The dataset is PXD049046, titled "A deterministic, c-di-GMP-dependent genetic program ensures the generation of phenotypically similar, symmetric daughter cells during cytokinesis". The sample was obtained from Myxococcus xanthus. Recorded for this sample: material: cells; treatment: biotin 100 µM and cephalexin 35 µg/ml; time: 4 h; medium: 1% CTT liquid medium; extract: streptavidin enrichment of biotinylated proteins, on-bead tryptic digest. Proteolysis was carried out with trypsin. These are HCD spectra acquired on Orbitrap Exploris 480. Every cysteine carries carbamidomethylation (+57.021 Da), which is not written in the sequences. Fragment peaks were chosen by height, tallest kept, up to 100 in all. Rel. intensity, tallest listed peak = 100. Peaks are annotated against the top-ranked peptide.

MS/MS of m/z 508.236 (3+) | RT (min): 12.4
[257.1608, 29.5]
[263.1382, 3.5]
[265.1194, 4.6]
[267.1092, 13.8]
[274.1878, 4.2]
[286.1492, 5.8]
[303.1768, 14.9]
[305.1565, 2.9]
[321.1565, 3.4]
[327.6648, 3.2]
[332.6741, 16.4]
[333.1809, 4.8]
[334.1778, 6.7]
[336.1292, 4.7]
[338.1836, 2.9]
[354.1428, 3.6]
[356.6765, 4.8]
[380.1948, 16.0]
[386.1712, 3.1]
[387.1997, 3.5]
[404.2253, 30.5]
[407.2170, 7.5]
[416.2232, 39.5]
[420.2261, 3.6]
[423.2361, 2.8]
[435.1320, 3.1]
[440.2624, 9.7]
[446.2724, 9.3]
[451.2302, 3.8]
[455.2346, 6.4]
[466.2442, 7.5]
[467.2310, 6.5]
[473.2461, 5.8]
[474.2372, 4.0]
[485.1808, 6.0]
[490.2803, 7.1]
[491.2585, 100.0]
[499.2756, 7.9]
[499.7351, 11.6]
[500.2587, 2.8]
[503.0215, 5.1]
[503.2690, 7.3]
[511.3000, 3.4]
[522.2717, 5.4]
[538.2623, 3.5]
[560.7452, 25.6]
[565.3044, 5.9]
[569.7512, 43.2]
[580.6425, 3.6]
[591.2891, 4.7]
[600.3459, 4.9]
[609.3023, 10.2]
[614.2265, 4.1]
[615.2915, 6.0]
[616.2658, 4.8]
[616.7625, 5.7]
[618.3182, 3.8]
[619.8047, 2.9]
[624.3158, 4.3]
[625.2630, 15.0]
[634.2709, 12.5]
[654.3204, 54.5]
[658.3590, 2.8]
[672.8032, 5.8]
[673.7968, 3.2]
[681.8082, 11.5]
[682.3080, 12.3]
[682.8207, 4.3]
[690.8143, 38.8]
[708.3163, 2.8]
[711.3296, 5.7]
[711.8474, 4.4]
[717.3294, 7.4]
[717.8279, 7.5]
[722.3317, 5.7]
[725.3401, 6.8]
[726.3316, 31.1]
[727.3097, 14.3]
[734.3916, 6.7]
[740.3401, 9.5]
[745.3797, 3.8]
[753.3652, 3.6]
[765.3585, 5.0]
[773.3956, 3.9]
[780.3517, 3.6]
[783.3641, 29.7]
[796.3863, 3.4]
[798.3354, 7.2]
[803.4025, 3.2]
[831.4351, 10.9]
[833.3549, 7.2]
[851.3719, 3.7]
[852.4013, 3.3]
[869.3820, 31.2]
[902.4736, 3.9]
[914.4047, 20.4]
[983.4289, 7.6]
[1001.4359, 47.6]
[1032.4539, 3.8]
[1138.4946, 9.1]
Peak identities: 267.1092 -> int. EH; 286.1492 -> y2-NH3+; 303.1768 -> y2+; 305.1565 -> b6++; 327.6648 -> y5++; 336.1292 -> int. EHS-H2O; 354.1428 -> int. EHS; 380.1948 -> int. LEH; 387.1997 -> y3-NH3+; 404.2253 -> y3+; 451.2302 -> int. ALEH; 473.2461 -> y4-H2O+; 485.1808 -> int. EHSM; 491.2585 -> y4+; 522.2717 -> b5+; 560.7452 -> y9-H2O++; 569.7512 -> y9++; 591.2891 -> b6-H2O+; 609.3023 -> b6+; 625.2630 -> y10-H2O++; 634.2709 -> y10++; 654.3204 -> y5+; 681.8082 -> y11-H2O++; 682.3080 -> y11-NH3++; 690.8143 -> y11++; 717.3294 -> y12-H2O++; 717.8279 -> y12-H2O++ isotope; 722.3317 -> b7-H2O+; 726.3316 -> y12++; 740.3401 -> b7+; 765.3585 -> y6-H2O+; 783.3641 -> y6+; 851.3719 -> b8-H2O+; 869.3820 -> b8+; 914.4047 -> y7+; 983.4289 -> y8-H2O+; 1001.4359 -> y8+; 1032.4539 -> b9+; 1138.4946 -> y9+
Proposed peptides:
  AALEHSMEYSTQR	very strong
Theoretical neutral mass: 1521.6882 Da
Share of listed intensity explained: 63%
Measured neutral mass: 1521.686 Da